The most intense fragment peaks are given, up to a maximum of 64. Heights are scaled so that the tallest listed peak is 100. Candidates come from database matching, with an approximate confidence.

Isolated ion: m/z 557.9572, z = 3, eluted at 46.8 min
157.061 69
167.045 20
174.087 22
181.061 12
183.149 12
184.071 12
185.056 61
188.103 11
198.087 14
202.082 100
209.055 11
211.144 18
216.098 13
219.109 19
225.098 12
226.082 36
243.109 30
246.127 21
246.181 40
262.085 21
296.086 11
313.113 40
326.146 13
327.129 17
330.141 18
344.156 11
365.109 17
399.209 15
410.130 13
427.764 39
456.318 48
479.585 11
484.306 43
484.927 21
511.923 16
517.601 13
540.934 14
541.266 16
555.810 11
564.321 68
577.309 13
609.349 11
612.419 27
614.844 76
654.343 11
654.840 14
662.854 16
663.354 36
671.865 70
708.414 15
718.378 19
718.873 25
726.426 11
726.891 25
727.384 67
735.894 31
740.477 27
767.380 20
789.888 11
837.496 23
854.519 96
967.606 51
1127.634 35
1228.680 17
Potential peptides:
#1 SNQNTC[Carbamidomethyl]INQRPLVK (secure, 99%)
Modifications: carbamidomethylation on C6
Chemical formula: C68H118N24O23S
Theoretical neutral mass: 1670.8522 Da
Mass error: -1.5 ppm
Bond coverage: 10 of 13
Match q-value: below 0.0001
Protein: DNA-directed RNA polymerase subunit beta (rpoB, Q5LMQ5)
Residues: 778-791
Species: Ruegeria pomeroyi
Precursor neutral mass: 1670.850 Da
Order taken from the database: S1-N2, P11-L12, V13-K14
Interpreted peaks:
| m/z | ion |
|---|---|
| 174.09 | a2 |
| 183.15 | int. PL-28 |
| 184.07 | b2-18 |
| 185.06 | b2-17 |
| 188.10 | int. NT-28 |
| 198.09 | int. NT-18 |
| 202.08 | b2 |
| 211.14 | int. PL |
| 216.10 | int. NT |
| 243.11 | int. NQ |
| 246.18 | y2 |
| 262.09 | int. TC[Carbamidomethyl] |
| 313.11 | b3-17 |
| 326.15 | int. QNT-18 |
| 330.14 | b3 |
| 344.16 | int. QNT |
| 399.21 | int. NQR |
| 427.76 | y7^2+ |
| 456.32 | y4 |
| 484.31 | y8^2+ |
| 555.81 | y9-17^2+ |
| 564.32 | y9^2+ |
| 612.42 | y5 |
| 614.84 | y10^2+ |
| 662.85 | y11-18^2+ |
| 663.35 | y11-17^2+ |
| 671.87 | y11^2+ |
| 726.89 | y12-18^2+ |
| 727.38 | y12-17^2+ |
| 735.89 | y12^2+ |
| 740.48 | y6 |
| 837.50 | y7-17 |
| 854.52 | y7 |
| 967.61 | y8 |
| 1127.63 | y9 |
| 1228.68 | y10 |

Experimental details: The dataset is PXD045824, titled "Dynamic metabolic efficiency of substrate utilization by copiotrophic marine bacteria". Species listed for the study: Alteromonas macleodii and Ruegeria pomeroyi DSS-3. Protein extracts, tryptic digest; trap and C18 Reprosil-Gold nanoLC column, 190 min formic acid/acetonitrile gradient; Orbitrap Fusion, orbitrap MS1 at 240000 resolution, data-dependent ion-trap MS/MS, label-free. The sample: strain: DSS-3; material: cells; medium: acetate. Protease: trypsin. Measurements were performed with Orbitrap Fusion as the instrument.